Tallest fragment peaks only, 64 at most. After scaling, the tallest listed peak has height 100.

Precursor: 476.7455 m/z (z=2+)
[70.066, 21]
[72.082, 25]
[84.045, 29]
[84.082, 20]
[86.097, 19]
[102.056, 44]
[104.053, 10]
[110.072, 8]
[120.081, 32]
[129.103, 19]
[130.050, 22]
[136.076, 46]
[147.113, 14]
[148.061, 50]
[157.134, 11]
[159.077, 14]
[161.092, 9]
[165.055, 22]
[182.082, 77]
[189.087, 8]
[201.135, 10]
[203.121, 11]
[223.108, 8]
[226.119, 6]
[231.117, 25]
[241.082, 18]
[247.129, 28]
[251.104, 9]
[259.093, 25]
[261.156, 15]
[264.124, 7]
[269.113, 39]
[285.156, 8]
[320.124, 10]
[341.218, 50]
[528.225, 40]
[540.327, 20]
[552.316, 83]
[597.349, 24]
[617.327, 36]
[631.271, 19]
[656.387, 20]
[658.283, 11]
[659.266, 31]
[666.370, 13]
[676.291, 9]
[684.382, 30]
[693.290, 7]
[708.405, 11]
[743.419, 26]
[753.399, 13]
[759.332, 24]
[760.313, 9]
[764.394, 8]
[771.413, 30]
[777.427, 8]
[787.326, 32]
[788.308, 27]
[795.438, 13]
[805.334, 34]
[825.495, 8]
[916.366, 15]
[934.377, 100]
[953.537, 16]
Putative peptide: ALRAQGSSY (probable); alternatively KGRTPGSSY (unlikely)
Different peptides fit this precursor.
Modified residues: none
Chemical formula: C40H65N13O14
Explained intensity: 27%
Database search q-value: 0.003
From protein: Solute carrier family 15 member 3 (SLC15A3, Q8IY34)
Precursor neutral mass: 951.476 Da
Residues whose order the peaks leave open: A1-Q5
Labelled peaks (top candidate): 84.045 = Q-NH3 immonium, 86.097 = L/I immonium, 136.076 = Y immonium, 157.134 = a2, 182.082 = y1, 251.104 = y2-H2O, 269.113 = y2, 540.327 = b5, 597.349 = b6, 656.387 = a7, 666.370 = b7-H2O, 684.382 = b7, 743.419 = a8, 753.399 = b8-H2O, 771.413 = b8

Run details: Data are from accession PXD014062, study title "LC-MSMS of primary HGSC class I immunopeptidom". Derived from Homo sapiens. Survey of the MHC class I immunopeptidome of primary high-grade serous ovarian cancer tumors to find tumor-specific antigens, including those from non-exonic and aberrantly expressed sequences. Each tumor was analysed separately, with some tumors injected twice; there are no treatment or control groups. Recorded for this sample: material: ovarian tumor tissue; clinical group: high-grade serous ovarian carcinoma; extract: MHC class I immunoprecipitated peptides (W6/32). Keep in mind that nobody digested this sample with a protease before measuring it. Analysis was carried out on Q Exactive HF.